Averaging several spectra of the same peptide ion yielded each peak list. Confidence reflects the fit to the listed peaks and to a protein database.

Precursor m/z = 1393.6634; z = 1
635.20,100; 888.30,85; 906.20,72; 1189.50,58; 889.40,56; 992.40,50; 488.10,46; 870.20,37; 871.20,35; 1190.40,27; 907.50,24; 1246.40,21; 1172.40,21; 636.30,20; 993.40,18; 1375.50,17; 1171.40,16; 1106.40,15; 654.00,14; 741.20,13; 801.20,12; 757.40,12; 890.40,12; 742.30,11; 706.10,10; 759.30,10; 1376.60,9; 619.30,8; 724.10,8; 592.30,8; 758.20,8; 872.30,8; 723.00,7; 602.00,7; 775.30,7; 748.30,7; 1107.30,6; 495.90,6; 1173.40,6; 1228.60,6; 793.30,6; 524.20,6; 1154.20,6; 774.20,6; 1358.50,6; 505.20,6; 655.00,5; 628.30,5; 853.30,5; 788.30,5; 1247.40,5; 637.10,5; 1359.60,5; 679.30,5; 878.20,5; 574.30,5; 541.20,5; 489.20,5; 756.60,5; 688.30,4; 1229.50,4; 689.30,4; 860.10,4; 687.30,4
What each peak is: 488.10 = y5; 635.20 = y6 +F; 748.30 = y7 +L; 992.40 = y9 +PF; 1106.40 = y10 +N; 759.30 = b7; 1189.50 = b11; 1246.40 = b12 +G; 741.20 = b7-H2O; 888.30 = b8-H2O; 1171.40 = b11-H2O; 1375.50 = precursor-H2O; 489.20 = y5 isotope; 636.30 = y6 isotope; 889.40 = b8-H2O isotope; 993.40 = y9 isotope; 1107.30 = y10 isotope; 1190.40 = b11 isotope; 1247.40 = b12 isotope
Best hit: SSINPFLFPGEGE, 99%
Calculated monoisotopic mass: 1392.6561 Da; Cleavages seen: 7 of 12; Protein: Protein FdhE (fdhE, P13024); Order not fixed by the main ion series: S1-I3, P5-F6, P9-E11

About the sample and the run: Source organism: Escherichia coli. The fragments were produced by CID. Fragments were measured at unit resolution, so match them within 0.5 m/z.